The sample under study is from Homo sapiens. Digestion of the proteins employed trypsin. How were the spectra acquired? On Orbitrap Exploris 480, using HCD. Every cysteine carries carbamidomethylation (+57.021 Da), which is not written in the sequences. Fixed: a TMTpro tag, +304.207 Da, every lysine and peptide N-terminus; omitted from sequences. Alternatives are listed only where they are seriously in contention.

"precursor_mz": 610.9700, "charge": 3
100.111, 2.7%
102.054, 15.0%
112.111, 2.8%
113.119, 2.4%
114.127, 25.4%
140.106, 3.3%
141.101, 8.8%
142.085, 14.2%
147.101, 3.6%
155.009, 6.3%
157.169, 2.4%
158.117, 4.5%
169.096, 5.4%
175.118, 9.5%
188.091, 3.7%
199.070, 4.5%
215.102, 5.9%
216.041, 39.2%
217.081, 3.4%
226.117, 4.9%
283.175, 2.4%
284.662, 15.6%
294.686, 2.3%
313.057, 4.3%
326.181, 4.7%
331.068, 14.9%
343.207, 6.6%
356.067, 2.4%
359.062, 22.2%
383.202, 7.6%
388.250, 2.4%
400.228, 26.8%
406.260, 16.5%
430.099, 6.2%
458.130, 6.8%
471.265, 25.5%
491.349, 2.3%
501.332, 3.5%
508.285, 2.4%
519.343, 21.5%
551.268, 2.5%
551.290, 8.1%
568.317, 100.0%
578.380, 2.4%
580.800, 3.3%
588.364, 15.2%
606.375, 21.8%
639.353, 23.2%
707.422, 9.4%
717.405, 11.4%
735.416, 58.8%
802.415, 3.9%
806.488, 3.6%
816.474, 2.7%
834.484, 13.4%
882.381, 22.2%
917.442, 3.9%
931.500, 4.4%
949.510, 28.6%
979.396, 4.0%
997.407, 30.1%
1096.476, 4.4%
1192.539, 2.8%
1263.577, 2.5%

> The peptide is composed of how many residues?
Its length is 14 residues.

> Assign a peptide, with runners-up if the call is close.
TLSEVDY[+79.9663]APAGPAR
Estimated probability: 99%

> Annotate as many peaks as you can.
568.317 y6, 735.416 b4, 216.041 immonium Y(ph), 997.407 y9, 949.510 b6, 400.228 y4, 471.265 y5, 639.353 y7, 359.062 int(DY[+79.9663]), 882.381 y8, 606.375 b3, 519.343 b2, 406.260 b1, 284.662 y6²⁺, 588.364 b3-H2O, 102.054 immonium E, 331.068 int(DY[+79.9663]-CO), 834.484 b5, 717.405 b4-H2O, 175.118 y1, 707.422 a4, 141.101 int(AP-CO), 551.290 y6-NH3, 383.202 y4-NH3, 458.130 int(VDY[+79.9663]), 343.207 y3, 430.099 int(DY[+79.9663]A), 215.102 int(VD), 169.096 int(AP), 226.117 int(PAG), 326.181 y3-NH3, 199.070 int(SE-H2O), 1096.476 y10, 931.500 b6-H2O, 979.396 y9-H2O, 806.488 a5, 501.332 b2-H2O, 217.081 int(SE), 1192.539 b7, 816.474 b5-H2O, 1263.577 b8, 578.380 a3, 491.349 a2

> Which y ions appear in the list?
y1, y3, y4, y5, y6, y7, y8, y9 and y10.

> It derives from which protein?
Phosphatidylinositol 3,4,5-trisphosphate 5-phosphatase 2 (INPPL1, O15357), residues 1129 to 1142.

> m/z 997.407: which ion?
For m/z 997.407, the assignment is y9: the last 9 residues (DYAPAGPAR), charge 1+.

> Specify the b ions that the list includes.
b1, b2, b3, b4, b5, b6, b7 and b8.